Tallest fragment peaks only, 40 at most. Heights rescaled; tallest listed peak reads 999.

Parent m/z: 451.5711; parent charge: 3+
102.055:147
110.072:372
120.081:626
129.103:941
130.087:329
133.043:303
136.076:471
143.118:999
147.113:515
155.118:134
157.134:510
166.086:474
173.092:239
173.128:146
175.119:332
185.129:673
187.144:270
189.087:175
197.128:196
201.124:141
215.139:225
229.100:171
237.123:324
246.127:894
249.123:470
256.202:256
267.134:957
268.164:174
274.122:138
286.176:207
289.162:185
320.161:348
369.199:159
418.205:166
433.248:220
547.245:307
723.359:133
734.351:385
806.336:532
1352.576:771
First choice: C[Carbamidomethyl]LALATHDNPLK (60%) or another sequence or form (40%)
Assignments: 129.103: y1-H2O; 246.127: a2; 147.113: y1; 110.072: imm(H); 130.087: y1-NH3; 133.043: a1; 274.122: b2

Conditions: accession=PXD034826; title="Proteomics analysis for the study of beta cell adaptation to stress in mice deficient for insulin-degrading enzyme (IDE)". The sample analysed here came from Mus musculus. Recorded for this sample: strain: NOD; material: pancreatic islets. Proteolytic enzyme: trypsin. Source instrument: timsTOF. The peak lists were processed by MaxQuant, which moves fragments of known charge to their 1+ m/z.